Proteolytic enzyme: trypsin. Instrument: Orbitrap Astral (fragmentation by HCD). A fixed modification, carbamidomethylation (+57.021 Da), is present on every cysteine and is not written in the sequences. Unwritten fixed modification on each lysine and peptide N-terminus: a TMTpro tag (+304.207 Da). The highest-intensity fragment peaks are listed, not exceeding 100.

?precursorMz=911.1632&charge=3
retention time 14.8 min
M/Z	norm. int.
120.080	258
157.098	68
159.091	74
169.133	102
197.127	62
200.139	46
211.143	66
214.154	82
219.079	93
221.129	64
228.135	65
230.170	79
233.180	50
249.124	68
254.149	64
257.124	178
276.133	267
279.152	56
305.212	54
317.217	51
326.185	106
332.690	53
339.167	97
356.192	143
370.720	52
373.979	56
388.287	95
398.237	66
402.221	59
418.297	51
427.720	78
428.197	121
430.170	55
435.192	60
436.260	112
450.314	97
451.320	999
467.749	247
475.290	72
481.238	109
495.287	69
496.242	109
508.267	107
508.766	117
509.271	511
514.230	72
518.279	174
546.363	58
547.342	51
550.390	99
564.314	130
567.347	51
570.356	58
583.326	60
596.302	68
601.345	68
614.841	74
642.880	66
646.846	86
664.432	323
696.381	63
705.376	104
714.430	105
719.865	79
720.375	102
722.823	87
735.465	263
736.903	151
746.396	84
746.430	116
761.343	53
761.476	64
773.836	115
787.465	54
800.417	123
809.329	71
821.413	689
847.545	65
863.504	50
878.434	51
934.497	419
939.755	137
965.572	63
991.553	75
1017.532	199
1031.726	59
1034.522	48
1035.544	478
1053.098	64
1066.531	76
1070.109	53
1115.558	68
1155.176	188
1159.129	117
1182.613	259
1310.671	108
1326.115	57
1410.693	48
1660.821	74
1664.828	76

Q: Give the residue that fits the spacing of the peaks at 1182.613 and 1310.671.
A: The spacing comes out at 128.058. That corresponds to glutamine (Q), residue mass 128.059.

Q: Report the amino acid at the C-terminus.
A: Lysine, K.

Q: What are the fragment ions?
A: 451.320 y1, 821.413 b4, 1035.544 b6, 934.497 b5, 664.432 y3, 735.465 y4, 1182.613 b7, 120.080 immonium F, 1017.532 b6-18, 356.192 internal QQV, 564.314 b2, 436.260 b1, 1310.671 b8, 550.390 y2, 398.237 internal IANV, 305.212 cleaved tag

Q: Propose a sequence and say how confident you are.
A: MQQEITFQQVMSQIANVK (confidence 99%)

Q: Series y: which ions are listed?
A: y1, y2, y3 and y4.